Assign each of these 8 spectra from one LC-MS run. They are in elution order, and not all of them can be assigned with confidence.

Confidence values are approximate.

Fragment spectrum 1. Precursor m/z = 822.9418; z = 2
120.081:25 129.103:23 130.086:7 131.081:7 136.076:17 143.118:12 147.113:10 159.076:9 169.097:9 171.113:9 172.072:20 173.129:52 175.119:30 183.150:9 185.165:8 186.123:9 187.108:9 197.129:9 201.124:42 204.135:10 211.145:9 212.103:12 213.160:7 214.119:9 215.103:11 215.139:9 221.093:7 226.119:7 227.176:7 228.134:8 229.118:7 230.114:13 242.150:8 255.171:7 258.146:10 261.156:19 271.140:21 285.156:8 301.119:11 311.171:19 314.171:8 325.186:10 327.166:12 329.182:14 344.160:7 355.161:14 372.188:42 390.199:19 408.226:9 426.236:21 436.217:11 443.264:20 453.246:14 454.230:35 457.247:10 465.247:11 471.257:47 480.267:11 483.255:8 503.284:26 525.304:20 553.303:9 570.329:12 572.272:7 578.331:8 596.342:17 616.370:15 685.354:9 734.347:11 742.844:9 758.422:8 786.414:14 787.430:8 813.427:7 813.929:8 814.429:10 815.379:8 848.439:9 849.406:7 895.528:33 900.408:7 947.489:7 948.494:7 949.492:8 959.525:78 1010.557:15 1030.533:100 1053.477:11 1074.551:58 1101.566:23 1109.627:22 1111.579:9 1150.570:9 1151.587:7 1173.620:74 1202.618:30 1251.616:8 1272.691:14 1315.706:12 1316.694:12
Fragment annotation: y9 at 959.525 | y11 at 1173.620 | y10 at 1074.551 | a2 at 173.129 | b5 at 471.257 | b2 at 201.124 | b4 at 372.188 | b5-NH3 at 454.230 | y9-CH4SO at 895.528 | y5 at 503.284 | y1-H2O at 129.103 | y11-CH4SO at 1109.627 | internal GNV at 271.140 | a5 at 443.264 | internal GN at 172.072 | y3 at 261.156 | y4 at 390.199 | y10-CH4SO at 1010.557 | y6 at 616.370 | b5-H2O at 453.246 | b4-NH3 at 355.161 | y12 at 1272.691 | internal LG-CO at 143.118 | b6 at 570.329 | y9++ at 480.267 | internal VD at 215.103 | y1 at 147.113 | b3 at 258.146 | y2 at 204.135 | internal PM[Oxidation]VI at 457.247 | parent-NH3++ isotope at 814.429 | y2-H2O at 186.123 | y2-NH3 at 187.108 | b6-NH3 at 553.303 | internal LG at 171.113 | b7 at 685.354 | internal NV at 214.119 | internal VVD at 314.171 | internal VI-CO at 185.165 | parent-NH3++ at 813.929 | internal LGN at 285.156 | internal VI at 213.160 | internal II at 227.176 | parent-H2O++ at 813.427 | y1-NH3 at 130.086
Shortlist:
#1 SLGNVVDPM[Oxidation]VIIEGGK as its M+1 isotope (0.95)
Cleavages seen: 12 of 15; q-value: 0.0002

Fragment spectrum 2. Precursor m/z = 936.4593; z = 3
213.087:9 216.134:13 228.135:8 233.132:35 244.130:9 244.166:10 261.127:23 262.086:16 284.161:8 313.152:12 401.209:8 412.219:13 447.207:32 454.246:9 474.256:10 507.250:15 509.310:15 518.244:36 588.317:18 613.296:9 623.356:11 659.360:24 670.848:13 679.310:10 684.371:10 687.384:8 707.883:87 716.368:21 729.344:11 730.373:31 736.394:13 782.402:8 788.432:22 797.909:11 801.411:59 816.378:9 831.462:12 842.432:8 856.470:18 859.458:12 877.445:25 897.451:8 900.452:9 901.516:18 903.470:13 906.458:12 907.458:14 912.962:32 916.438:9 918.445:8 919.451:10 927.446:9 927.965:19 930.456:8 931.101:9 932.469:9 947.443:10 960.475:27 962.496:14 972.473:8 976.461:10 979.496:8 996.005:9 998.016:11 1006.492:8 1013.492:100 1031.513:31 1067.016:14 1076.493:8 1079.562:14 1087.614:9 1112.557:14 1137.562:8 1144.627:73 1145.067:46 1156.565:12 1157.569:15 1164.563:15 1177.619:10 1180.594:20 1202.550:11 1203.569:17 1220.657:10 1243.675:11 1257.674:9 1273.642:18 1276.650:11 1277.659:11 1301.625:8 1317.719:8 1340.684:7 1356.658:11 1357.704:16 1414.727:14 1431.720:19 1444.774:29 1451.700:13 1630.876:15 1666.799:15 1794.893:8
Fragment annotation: y9 at 1013.492 | y7 at 801.411 | b21++ at 1145.067 | b4 at 518.244 | a2 at 233.132 | b3 at 447.207 | b2 at 261.127 | y22++ at 1180.594 | y23++ at 1273.642 | y15 at 1666.799 | y9++ at 507.250 | y10 at 1112.557 | internal PSNPVK at 623.356 | b4-CH4SO at 454.246 | y8 at 916.438 | b7 at 816.378 | y18++ at 996.005 | y7++ at 401.209 | y16 at 1794.893 | parent-NH3+++ at 930.456 | b16++ at 897.451 | internal PVS at 284.161
Shortlist:
#1 M[Oxidation]IWAPSNPVKPDVDQVPDPVSDLDR as its M+1 isotope (0.90)
Cleavages seen: 11 of 24; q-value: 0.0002

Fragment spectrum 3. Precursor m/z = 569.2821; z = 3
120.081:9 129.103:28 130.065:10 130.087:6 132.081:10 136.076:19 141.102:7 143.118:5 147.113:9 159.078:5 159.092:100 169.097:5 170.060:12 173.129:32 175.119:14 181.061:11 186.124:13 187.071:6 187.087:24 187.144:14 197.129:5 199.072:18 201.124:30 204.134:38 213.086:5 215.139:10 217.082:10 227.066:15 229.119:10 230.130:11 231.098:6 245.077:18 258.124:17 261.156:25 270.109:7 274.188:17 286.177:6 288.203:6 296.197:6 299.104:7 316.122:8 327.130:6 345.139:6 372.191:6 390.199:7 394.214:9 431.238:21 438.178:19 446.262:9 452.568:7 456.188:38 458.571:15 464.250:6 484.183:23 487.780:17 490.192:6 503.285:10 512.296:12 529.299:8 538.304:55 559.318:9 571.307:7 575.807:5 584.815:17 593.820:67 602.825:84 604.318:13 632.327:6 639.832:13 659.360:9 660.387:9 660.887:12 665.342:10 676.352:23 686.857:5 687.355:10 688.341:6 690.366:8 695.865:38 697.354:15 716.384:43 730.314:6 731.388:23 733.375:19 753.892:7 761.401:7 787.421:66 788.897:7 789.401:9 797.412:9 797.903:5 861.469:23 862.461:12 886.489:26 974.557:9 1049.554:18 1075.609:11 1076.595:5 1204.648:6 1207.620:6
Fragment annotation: none
Shortlist: no confident match

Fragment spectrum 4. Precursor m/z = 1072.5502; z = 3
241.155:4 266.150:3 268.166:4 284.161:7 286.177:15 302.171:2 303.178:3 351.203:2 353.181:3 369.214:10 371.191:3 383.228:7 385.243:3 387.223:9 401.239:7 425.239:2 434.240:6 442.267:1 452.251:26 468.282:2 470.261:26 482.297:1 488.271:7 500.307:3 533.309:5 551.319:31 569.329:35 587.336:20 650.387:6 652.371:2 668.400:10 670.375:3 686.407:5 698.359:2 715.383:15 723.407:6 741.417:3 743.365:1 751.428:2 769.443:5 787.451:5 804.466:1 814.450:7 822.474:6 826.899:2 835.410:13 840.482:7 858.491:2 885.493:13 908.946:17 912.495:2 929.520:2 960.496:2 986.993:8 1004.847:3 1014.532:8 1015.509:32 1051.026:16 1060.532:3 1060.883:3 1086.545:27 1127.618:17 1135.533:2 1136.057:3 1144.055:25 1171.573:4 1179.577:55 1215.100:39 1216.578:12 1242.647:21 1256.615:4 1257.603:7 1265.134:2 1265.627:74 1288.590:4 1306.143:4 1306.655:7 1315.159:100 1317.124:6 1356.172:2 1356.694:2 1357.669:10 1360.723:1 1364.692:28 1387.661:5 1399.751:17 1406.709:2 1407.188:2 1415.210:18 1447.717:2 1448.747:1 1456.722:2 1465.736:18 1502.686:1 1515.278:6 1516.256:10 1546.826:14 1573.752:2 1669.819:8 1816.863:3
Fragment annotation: b26++ at 1315.159 | y24++ at 1265.627 | y22++ at 1179.577 | y23++ at 1215.100 | b6-H2O at 569.329 | y18++ at 1015.509 | y26++ at 1364.692 | y20++ at 1086.545 | b5-H2O at 470.261 | y21++ at 1144.055 | y11 at 1242.647 | b6 at 587.336 | y27++ at 1415.210 | y28++ at 1465.736 | y16++ at 908.946 | b15 at 1399.751 | y10 at 1127.618 | y19++ at 1051.026 | b3 at 286.177 | y6 at 715.383 | b16 at 1546.826 | y15++ at 835.410 | y8 at 885.493 | y12 at 1357.669 | b7-H2O at 668.400 | b4-H2O at 369.214 | b4 at 387.223 | y9 at 1014.532 | y15 at 1669.819 | y17++ at 986.993 | b26-NH3++ at 1306.655 | b5 at 488.271 | y7 at 814.450 | internal VTT-H2O at 284.161 | internal VVTT at 401.239 | b9-H2O at 840.482 | y29++ at 1515.278 | b7 at 686.407 | b8-H2O at 769.443 | b8 at 787.451 | y24-H2O++ at 1256.615 | b26-H2O++ at 1306.143 | b3-H2O at 268.166 | y16 at 1816.863 | y2 at 303.178 | y15-NH3++ at 826.899 | y21-NH3++ at 1135.533 | y26-NH3++ at 1356.172 | internal VTT at 302.171 | y6-NH3 at 698.359 | b9 at 858.491 | y27-NH3++ at 1406.709 | y28-H2O++ at 1456.722 | b10 at 929.520 | y13++ at 743.365
Shortlist:
#1 SVVTTVVTAADAAGRFPSQN[Deamidated]DLEAVQGNIQR (0.98)
Cleavages seen: 25 of 30

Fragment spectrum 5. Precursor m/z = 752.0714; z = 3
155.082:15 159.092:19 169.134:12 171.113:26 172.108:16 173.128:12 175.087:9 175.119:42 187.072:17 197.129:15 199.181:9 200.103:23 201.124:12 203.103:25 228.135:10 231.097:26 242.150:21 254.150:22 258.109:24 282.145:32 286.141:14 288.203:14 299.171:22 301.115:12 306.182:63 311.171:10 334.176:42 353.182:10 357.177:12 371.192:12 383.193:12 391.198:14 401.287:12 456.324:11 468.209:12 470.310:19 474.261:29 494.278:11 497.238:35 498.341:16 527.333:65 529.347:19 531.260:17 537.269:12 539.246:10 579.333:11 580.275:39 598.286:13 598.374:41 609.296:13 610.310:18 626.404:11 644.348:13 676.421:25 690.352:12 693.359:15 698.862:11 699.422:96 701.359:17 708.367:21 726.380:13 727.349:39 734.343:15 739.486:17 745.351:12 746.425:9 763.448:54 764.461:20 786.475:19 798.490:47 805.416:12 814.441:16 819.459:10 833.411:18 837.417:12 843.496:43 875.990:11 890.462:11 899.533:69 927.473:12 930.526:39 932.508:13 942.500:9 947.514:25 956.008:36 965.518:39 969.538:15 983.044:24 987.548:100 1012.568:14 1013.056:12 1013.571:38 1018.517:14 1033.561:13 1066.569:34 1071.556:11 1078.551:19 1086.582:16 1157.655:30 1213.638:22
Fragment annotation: y9++ at 527.333 | y1 at 175.119 | y17++ at 983.044 | imm W at 159.092 | y8++ at 470.310 | y6 at 739.486 | y4 at 498.341 | y2 at 288.203 | y18++ at 1033.561 | y3 at 401.287 | y5 at 626.404 | y15++ at 875.990 | y14++ at 819.459
Shortlist:
#1 WTDVIDRTDPNSILQPLLR as its M+2 isotope (0.90)
Cleavages seen: 12 of 18; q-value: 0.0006

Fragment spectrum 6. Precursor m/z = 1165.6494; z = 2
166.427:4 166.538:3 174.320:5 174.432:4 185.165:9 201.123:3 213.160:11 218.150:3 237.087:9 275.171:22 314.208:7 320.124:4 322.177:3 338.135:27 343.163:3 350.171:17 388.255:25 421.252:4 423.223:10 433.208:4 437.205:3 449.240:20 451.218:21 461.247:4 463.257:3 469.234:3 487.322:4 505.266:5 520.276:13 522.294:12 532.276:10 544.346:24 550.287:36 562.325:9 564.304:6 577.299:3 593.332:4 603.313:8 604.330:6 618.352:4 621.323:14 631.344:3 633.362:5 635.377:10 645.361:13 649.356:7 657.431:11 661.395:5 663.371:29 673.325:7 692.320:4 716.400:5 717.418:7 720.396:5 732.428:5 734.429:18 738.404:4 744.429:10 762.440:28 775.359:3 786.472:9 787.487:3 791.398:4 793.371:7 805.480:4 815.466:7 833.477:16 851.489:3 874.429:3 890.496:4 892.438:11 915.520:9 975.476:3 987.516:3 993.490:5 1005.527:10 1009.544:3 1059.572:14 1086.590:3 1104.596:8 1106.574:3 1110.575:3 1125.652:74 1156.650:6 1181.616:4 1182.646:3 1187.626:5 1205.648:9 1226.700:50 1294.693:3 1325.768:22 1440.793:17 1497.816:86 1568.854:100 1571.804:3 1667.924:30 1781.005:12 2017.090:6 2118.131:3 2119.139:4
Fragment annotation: none
Shortlist: unassigned

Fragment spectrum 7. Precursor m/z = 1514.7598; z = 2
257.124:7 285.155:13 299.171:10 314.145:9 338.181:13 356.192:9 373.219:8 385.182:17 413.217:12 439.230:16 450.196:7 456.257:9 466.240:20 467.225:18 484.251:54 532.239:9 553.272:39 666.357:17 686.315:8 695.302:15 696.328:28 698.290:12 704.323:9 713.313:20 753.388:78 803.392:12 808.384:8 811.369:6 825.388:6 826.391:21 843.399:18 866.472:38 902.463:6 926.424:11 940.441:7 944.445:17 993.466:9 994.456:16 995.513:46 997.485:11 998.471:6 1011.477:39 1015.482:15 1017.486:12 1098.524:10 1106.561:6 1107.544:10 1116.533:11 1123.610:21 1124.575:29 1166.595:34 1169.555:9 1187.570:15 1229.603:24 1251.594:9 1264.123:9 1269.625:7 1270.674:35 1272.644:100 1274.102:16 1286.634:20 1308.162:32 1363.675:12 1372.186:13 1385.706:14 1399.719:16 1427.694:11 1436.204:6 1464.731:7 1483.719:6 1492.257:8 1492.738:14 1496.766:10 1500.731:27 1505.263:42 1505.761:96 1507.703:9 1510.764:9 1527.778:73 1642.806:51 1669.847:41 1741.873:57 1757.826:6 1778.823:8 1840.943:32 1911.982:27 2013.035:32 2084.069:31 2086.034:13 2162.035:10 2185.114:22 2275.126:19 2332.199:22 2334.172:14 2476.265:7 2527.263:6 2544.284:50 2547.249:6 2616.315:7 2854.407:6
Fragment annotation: y22++ at 1272.644 | parent-H2O++ isotope at 1505.761 | y6 at 753.388 | y12 at 1527.778 | y14 at 1741.873 | b5 at 484.251 | y13 at 1642.806 | y8 at 995.513 | parent-H2O++ at 1505.263 | y4 at 553.272 | y7 at 866.472 | y10 at 1270.674 | y20++ at 1166.595 | y15 at 1840.943 | y23++ at 1308.162 | y17 at 2013.035 | y18 at 2084.069 | b7 at 696.328 | y16 at 1911.982 | b15 at 1500.731 | b23-NH3++ at 1229.603 | y19 at 2185.114 | y20 at 2332.199 | b8-H2O isotope at 826.391 | y9 at 1123.610 | b13 at 1286.634 | y3 at 466.240 | b21 at 2275.126 | b5-NH3 at 467.225 | b8 at 843.399 | b9 at 944.445 | y5 at 666.357 | internal GQQA at 385.182 | y11 at 1399.719 | b10 at 1015.482 | b12 at 1187.570 | b14 at 1385.706 | y24++ at 1372.186 | y2 at 338.181 | b3 at 285.155 | b4 at 413.217 | y24-NH3++ at 1363.675 | b11 at 1116.533 | y25-NH3++ at 1427.694 | b20 at 2162.035 | b11-H2O at 1098.524 | b12-H2O at 1169.555 | y22-NH3++ at 1264.123 | internal GQQ at 314.145 | y12-NH3 at 1510.764 | a5 at 456.257 | internal PDFTA at 532.239 | y26++ at 1464.731 | internal QQ at 257.124 | y25-NH3 at 2854.407 | b17 at 1757.826 | y25++ at 1436.204 | b8-H2O at 825.388
Shortlist:
#1 VGQQAPDFTATAVVDQEFKEISLSQYR as its M+1 isotope (0.99)
Cleavages seen: 24 of 26; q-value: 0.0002

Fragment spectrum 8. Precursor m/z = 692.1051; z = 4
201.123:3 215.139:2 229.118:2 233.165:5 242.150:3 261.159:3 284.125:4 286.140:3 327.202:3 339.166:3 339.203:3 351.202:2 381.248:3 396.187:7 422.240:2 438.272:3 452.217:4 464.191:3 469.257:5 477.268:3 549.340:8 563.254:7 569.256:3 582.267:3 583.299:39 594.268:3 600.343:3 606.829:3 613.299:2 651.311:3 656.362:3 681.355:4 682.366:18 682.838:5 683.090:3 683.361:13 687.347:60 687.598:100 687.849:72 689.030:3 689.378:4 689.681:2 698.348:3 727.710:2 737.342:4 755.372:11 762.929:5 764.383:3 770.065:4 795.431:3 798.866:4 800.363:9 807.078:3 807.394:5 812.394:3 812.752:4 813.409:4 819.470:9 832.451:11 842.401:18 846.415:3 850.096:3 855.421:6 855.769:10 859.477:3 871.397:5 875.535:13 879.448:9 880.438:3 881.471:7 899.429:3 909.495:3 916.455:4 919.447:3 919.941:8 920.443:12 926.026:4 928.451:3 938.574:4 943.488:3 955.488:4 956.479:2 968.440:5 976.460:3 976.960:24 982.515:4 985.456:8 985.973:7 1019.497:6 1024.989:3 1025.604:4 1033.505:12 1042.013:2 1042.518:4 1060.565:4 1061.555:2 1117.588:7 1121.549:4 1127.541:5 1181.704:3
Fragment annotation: parent-NH3++++ at 687.598 | parent-NH3++++ isotope at 687.849 | parent-H2O++++ at 687.347 | y4 at 583.299 | b16-NH3++ at 976.960 | y5 at 682.366 | b15-NH3++ isotope at 920.443 | b17-NH3++ at 1033.505 | y20+++ at 855.769 | y21+++ at 879.448 | b15-NH3++ at 919.941 | y14++ at 881.471 | b14-NH3++ at 855.421 | y3 at 469.257 | b13++ at 807.394 | b13-NH3++ at 798.866 | y19+++ at 812.752 | b17++ isotope at 1042.518 | y18+++ at 770.065 | internal VE-CO at 201.123 | y16+++ at 689.030 | y7 at 909.495 | b15-H2O++ at 919.447 | b15++ at 928.451 | internal NLV at 327.202 | b16-H2O++ at 976.460 | b17++ at 1042.013 | internal VE at 229.118
Shortlist:
#1 QAEQQDRFPERVELENLVNFFR as its M+1 isotope (0.99)
Cleavages seen: 11 of 21; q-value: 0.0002

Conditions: Sample details: organism: Synechococcus; treatment: cyanophage infection. enzyme=trypsin. Spectra from Q Exactive, fragmentation method HCD.